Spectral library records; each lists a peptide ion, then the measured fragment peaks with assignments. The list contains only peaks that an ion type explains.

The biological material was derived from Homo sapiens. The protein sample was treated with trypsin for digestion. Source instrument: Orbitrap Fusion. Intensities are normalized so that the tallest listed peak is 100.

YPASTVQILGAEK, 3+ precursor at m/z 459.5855
[129.07, 11] "int GA",
[129.10, 26] "y(1)-H2O",
[130.09, 23] "y(1)-NH3",
[136.08, 11] "imm. Y",
[147.11, 27] "y(1)",
[171.11, 21] "int LG",
[173.13, 100] "int TV-CO",
[201.12, 17] "int TV",
[258.14, 18] "y(2)-H2O",
[261.12, 8] "b(2)",
[276.16, 13] "y(2)",
[347.19, 10] "y(3)",
[404.22, 61] "y(4)",
[502.23, 16] "b(5)-H2O",
[517.30, 42] "y(5)",
[520.24, 16] "b(5)",
[584.31, 7] "int PASTVQ",
[619.31, 10] "b(6)",
[630.39, 21] "y(6)",
[741.42, 11] "y(7)-NH3",
[758.44, 9] "y(7)"
How sure: 99%